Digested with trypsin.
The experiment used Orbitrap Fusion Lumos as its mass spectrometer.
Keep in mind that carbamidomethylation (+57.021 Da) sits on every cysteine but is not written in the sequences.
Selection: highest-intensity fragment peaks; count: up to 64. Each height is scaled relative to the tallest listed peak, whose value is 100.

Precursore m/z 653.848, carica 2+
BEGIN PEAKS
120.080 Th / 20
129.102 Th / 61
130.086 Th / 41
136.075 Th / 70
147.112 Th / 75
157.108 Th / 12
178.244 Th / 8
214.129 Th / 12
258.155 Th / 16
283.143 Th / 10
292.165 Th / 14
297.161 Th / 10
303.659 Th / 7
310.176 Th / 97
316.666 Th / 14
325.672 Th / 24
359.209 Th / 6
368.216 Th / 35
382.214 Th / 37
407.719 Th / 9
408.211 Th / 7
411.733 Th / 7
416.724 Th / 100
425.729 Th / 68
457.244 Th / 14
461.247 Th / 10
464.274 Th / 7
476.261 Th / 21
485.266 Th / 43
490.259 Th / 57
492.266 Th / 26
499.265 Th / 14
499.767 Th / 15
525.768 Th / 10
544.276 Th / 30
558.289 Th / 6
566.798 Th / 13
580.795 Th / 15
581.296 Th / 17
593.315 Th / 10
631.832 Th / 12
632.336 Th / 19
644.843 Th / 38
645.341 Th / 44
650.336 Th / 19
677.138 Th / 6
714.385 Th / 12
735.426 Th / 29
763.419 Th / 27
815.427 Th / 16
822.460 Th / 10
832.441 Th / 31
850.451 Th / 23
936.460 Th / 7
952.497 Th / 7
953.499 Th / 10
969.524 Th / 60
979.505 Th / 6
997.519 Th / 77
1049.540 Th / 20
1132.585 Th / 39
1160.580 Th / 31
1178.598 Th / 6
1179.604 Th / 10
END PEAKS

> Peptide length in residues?
It has 11 residues.

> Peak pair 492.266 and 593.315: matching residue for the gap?
The distance between the peaks is 101.049, which fits the residue mass of threonine (T), 101.048.

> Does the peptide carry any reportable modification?
No, nothing to report.

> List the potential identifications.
{"RTPHTGISFYK": 0.99}

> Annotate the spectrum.
147.112 = y1 +K, 310.176 = y2 +Y, 457.244 = y3 +F, 544.276 = y4 +S, 714.385 = y6 +GI, 815.427 = y7 +T, 1049.540 = y9 +PH, 258.155 = b2 +RT, 492.266 = b4 +PH, 593.315 = b5 +T, 297.161 = b5^2, 650.336 = b6 +G, 325.672 = b6^2, 763.419 = b7 +I, 382.214 = b7^2, 850.451 = b8 +S, 425.729 = b8^2, 997.519 = b9 +F, 499.265 = b9^2, 1160.580 = b10 +Y, 580.795 = b10^2, 129.102 = y1-H2O, 130.086 = y1-NH3, 292.165 = y2-H2O, 1132.585 = y10-H2O, 566.798 = y10-H2O^2, 316.666 = b6-H2O^2, 832.441 = b8-H2O, 416.724 = b8-H2O^2, 979.505 = b9-H2O, 490.259 = b9-H2O^2, 464.274 = a4, 735.426 = a7, 822.460 = a8, 969.524 = a9, 644.843 = p-H2O^2, 645.341 = p-NH3^2, 120.080 = F immonium, 136.075 = Y immonium, 499.767 = b9^2 13C, 581.296 = b10^2 13C

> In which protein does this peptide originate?
Threonine/serine exporter-like N-terminal domain-containing protein (CTM58_07735, A0A2M8TVL7), residues 76 to 86; number of other genes with the same peptide: 10.

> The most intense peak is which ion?
The peak at m/z 416.724 belongs to b8-H2O^2, i.e. the first 8 residues (RTPHTGIS), charge 2+ after loss of water.